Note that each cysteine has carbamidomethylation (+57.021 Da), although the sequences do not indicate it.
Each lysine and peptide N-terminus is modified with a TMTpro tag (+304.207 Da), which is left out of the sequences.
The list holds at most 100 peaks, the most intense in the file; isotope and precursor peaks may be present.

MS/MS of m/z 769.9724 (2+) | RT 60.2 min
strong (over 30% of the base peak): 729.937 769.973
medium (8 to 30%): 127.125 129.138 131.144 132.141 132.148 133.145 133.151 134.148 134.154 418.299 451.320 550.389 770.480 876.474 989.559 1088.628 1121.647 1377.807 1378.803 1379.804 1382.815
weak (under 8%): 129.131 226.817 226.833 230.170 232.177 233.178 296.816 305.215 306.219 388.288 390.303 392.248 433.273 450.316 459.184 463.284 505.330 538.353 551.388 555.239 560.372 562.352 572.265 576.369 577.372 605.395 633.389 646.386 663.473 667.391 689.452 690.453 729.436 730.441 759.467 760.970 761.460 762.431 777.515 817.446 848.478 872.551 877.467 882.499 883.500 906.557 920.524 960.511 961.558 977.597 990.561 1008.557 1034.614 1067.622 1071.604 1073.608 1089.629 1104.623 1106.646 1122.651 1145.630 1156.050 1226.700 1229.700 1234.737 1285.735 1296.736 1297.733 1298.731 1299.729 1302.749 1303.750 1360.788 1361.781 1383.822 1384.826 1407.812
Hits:
1) ISGAENIVK (prob. 99%)
Formula: C56[13C]14H121N13[15N]4O20; Calculated monoisotopic mass: 1537.9325 Da; Precursor error: -1.5 ppm; Neutral mass: 1537.930 Da
Fragment matches: 127.13 (reporter ion), 129.13 (reporter ion), 129.14 (reporter ion), 131.14 (reporter ion), 132.14 (reporter ion), 132.15 (reporter ion), 133.15 (reporter ion), 133.15 (reporter ion), 134.15 (reporter ion), 134.15 (reporter ion), 305.22 (whole tag), 306.22 (whole tag 13C), 390.30 (a(1)), 418.30 (b(1)), 451.32 (y(1)), 505.33 (b(2)), 550.39 (y(2)), 551.39 (y(2) 13C), 562.35 (b(3)), 605.40 (a(4)), 633.39 (b(4)), 663.47 (y(3)), 760.97 (p-H2O(2+)), 761.46 (p-NH3(2+)), 762.43 (b(5)), 769.97 (p(2+)), 770.48 (p(2+) 13C), 777.52 (y(4)), 848.48 (a(6)), 876.47 (b(6)), 906.56 (y(5)), 961.56 (a(7)), 977.60 (y(6)), 989.56 (b(7)), 990.56 (b(7) 13C), 1034.61 (y(7)), 1071.60 (b(8)-NH3), 1088.63 (b(8)), 1089.63 (b(8) 13C), 1104.62 (y(8)-NH3), 1121.65 (y(8)), 1122.65 (y(8) 13C)

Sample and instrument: The proteins had been digested by trypsin. Instrument = Orbitrap Fusion Lumos.